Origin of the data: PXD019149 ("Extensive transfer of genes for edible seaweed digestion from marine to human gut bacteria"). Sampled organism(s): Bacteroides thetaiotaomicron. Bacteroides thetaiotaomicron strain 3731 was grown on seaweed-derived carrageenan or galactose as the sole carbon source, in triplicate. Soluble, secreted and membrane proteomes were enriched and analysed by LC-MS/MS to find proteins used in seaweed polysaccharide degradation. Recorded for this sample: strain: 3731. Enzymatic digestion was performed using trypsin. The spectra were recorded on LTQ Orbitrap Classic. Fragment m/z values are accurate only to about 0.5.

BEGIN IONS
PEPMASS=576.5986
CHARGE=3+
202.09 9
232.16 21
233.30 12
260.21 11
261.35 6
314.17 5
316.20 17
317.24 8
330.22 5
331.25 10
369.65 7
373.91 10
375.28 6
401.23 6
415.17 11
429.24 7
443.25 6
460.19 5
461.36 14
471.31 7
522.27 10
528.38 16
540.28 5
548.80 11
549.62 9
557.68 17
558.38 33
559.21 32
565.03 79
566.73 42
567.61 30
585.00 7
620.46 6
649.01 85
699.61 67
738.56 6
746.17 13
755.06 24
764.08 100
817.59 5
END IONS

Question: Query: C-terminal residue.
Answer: K (lysine).

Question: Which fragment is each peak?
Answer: y6(2+) at 369.65, y9(2+) +STE at 528.38, y10(2+) +I at 585.00, y11(2+) +A at 620.46, y12(2+) +G at 649.01, y13(2+) +T at 699.61, y14(2+) +E at 764.08, b2 +SN at 202.09, b3 +E at 331.25, y14-H2O(2+) at 755.06, b3-NH3 at 314.17, b4-NH3 at 415.17, b5-H2O at 471.31

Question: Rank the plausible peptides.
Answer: SNETGAISTEPENHNK
Chance of being right: 99%
Next best: none found

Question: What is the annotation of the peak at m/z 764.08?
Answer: m/z 764.08 is labelled y14(2+), which refers to the last 14 residues (ETGAISTEPENHNK), charge 2+.

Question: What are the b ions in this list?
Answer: b2 and b3.

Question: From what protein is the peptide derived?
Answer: 2-oxoacid:acceptor oxidoreductase subunit alpha (GAN59_01100, A0A412GPW5), residues 472 to 487 (shared; other genes: 4).